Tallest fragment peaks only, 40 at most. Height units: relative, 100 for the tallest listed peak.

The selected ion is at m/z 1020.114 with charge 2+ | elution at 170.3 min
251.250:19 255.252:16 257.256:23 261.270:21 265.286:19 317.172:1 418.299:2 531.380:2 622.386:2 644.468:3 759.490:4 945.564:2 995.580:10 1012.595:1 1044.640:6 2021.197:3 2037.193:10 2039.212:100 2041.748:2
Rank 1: [TMTpro]-LILDWVPYINGK[TMTpro]
Conf.: strong, 90%
Mods: a TMTpro tag on the N-terminus and a TMTpro tag on K12
Chemical formula: C86[13C]14H157N17[15N]4O23
Backbone bonds with an ion: 7 of 11
Residues whose order the peaks leave open: P7-I9, N10-K12
Assignments:
b1	418.299
b2	531.380
y3	622.386
b3	644.468
b4	759.490
b5	945.564
y6	995.580
b6	1044.640
prec	2039.212

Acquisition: The specimen is from Cricetulus griseus. Proteolysis: trypsin. Spectrometer: timsTOF Pro.